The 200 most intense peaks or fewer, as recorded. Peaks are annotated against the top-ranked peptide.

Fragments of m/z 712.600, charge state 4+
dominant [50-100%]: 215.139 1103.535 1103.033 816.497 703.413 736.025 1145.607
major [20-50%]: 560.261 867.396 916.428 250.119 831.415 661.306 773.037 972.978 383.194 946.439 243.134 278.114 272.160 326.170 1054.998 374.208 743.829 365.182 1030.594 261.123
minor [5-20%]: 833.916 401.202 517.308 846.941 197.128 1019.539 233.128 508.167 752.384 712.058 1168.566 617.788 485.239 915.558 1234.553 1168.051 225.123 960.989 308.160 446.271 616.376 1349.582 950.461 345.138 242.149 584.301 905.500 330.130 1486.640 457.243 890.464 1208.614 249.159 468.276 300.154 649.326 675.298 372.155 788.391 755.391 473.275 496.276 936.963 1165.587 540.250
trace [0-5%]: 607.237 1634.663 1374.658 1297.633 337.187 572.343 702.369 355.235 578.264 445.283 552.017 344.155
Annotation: y4 560.261 | y5 +T 661.306 | y7 +GI 831.415 | y8 +D 946.439 | y10 +C(cam)K 1234.553 | y10²⁺ 617.788 | y11 +D 1349.582 | y11²⁺ 675.298 | y12 +H 1486.640 | y12²⁺ 743.829 | y14³⁺ +VF 578.264 | y15²⁺ +V 916.428 | y16²⁺ +L 972.978 | y18²⁺ +PY 1103.033 | b2 +EI 243.134 | b4 +TG 401.202 | b2-H2O 225.123 | b3-H2O 326.170 | b4-H2O 383.194 | b5-H2O 496.276 | a2 215.139 | internal ITG 272.160 | internal GIE 300.154 | internal PYL 374.208 | internal PYLV 473.275 | internal PYLVV 572.343 | y18²⁺ M+1 1103.535
Top hit: EITGIEPYLVVFHDC(cam)KDGITPC(cam)QR, probability 99%
Modified residues: carbamidomethylation on C15 and carbamidomethylation on C22
Elemental formula: C125H195N33O39S2
Intensity explained: 45%
From protein: Transthyretin-like protein 2 (ttr-2, P34500)
Residues: 84-107
Taxon: Caenorhabditis elegans
Order not shown by the fragments: E1-I2, T3-G4, I5-E6, P7-Y8, V11-F12, C15-K16, G18-I19, P21-R24

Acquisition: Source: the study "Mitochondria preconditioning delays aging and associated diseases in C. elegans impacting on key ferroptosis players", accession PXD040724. Sample species: Caenorhabditis elegans. Recorded for this sample: material: whole worms; extract: tryptic digest of worm lysate. Digest: trypsin. Analysis was carried out on Q Exactive.